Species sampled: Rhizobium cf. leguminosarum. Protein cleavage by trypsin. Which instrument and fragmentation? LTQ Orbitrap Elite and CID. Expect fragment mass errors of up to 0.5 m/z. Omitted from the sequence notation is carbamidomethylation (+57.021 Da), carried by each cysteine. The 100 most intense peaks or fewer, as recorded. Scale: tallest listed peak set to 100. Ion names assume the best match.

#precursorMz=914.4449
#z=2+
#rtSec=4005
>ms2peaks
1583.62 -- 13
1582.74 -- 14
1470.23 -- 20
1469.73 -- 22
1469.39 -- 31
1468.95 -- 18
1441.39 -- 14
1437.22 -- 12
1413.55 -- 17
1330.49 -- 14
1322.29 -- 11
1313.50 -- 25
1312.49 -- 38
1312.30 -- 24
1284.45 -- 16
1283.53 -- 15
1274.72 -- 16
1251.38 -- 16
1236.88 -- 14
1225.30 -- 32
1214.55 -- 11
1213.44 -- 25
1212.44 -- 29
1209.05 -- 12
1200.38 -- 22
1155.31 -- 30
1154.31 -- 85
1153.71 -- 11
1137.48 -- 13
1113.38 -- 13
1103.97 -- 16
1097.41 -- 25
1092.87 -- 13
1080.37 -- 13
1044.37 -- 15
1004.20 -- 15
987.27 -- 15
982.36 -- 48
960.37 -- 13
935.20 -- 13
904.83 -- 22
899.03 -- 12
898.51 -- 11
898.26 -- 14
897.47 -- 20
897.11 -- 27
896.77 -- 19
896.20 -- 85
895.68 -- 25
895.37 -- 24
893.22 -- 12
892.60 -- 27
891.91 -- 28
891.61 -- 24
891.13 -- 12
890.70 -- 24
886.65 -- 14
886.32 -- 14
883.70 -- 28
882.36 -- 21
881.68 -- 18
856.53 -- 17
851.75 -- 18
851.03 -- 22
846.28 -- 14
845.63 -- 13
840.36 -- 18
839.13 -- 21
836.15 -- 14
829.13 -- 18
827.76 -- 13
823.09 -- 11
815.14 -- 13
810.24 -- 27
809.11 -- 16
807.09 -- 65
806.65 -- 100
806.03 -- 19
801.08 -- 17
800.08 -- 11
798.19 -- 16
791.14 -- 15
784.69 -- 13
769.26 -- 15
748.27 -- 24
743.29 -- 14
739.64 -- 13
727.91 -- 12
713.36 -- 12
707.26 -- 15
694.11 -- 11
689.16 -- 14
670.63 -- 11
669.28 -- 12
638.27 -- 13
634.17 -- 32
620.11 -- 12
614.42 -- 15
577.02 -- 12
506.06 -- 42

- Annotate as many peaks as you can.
  1154.31,y11
982.36,y9
506.06,y4
1312.49,y13
634.17,y6
1225.30,y12
1469.39,b15
1155.31,y11 iso1
1097.41,y10
1313.50,y13 iso1
895.37,y8
748.27,y7
1413.55,y14
1251.38,b13
707.26,y14²⁺
846.28,b9
1080.37,b11 or y10-NH3
577.02,y5
1322.29,b14

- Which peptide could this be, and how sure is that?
  #1 VVDTTSAGDSFNGAFLAR, probability 99%